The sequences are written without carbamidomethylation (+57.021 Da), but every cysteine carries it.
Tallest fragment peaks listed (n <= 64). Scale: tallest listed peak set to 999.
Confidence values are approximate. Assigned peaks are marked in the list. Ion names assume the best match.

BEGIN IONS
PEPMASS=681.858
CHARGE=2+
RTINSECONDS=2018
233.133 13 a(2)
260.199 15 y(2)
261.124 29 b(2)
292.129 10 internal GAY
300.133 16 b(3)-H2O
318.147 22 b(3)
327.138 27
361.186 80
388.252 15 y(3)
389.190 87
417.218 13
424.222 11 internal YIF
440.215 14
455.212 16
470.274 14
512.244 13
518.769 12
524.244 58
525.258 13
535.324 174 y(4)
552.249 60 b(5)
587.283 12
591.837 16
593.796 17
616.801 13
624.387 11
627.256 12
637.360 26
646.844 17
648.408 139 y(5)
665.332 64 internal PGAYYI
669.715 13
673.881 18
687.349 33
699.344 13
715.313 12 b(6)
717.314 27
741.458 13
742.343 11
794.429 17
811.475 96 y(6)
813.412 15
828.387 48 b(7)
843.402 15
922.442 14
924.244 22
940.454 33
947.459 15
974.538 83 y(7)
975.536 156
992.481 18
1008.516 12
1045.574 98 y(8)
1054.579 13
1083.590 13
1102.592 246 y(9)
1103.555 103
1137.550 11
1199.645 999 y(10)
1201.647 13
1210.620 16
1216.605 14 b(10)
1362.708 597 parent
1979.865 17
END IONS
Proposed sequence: YPGAYYIFQIK
Confidence: 99%
Mods: none | Elemental formula: C69H95N13O16 | Monoisotopic mass: 1361.7020 Da | Explained intensity: 72% | Bonds covered: 10 of 10 | From protein: Fibulin-5 (FBLN5, Q9UBX5) | Location: 374-384 | Protein's organism: Homo sapiens | Order taken from the database: none

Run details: This one is from Homo sapiens. Peptides were generated by digestion with trypsin. MS instrument: maXis.